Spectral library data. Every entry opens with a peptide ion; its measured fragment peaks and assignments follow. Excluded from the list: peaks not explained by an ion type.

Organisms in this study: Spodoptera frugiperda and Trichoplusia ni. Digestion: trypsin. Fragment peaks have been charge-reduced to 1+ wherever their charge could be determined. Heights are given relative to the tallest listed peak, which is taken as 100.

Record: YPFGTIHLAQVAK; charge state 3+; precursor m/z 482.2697
    110.072[43] [imm(H)]
    120.081[44] [imm(F)]
    129.102[38] [y1-H2O]
    130.086[26] [y1-NH3]
    136.076[100] [imm(Y)]
    147.113[39] [y1]
    218.151[14] [y2]
    516.317[14] [y5]
    629.398[15] [y6]
    653.340[13] [PFGTIH internal]
    766.456[31] [y7]
    1184.679[16] [y11]
Match confidence: 99%

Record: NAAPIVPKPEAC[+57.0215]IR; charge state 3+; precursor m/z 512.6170
    141.102[4] [AP-CO internal]
    158.092[28] [a2]
    169.061[9] [b2-NH3]
    169.097[6] [AP internal]
    169.133[3] [VP-CO internal]
    175.119[11] [y1]
    183.149[42] [PI-CO internal]
    186.087[40] [b2]
    197.129[4] [VP internal]
    211.144[55] [PI internal]
    226.155[29] [PK internal]
    239.114[4] [b3-H2O]
    240.098[12] [b3-NH3]
    257.124[14] [b3]
    271.176[3] [y2-NH3]
    282.181[8] [API internal]
    310.212[10] [PIV internal]
    325.223[3] [VPK internal]
    519.270[11] [y4]
    648.313[5] [y5]
    728.340[3] [y6-NH3]
    745.365[74] [y6]
    873.461[13] [y7]
    953.486[4] [y8-NH3]
    970.513[100] [y8]
    1069.582[20] [y9]
    1279.721[11] [y11]
Match confidence: 99%

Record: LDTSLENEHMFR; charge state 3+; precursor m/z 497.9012
    110.072[34] [imm(H)]
    120.081[100] [imm(F)]
    158.093[12] [y1-NH3]
    175.119[68] [y1]
    189.087[15] [TS internal]
    201.124[34] [a2]
    229.118[20] [b2]
    305.161[34] [y2-NH3]
    322.187[27] [y2]
    453.228[19] [y3]
    590.287[24] [y4]
    833.373[33] [y6]
    944.405[17] [y7-H2O]
    962.416[41] [y7]
    1075.501[23] [y8]
    1162.527[13] [y9]
Match confidence: 99%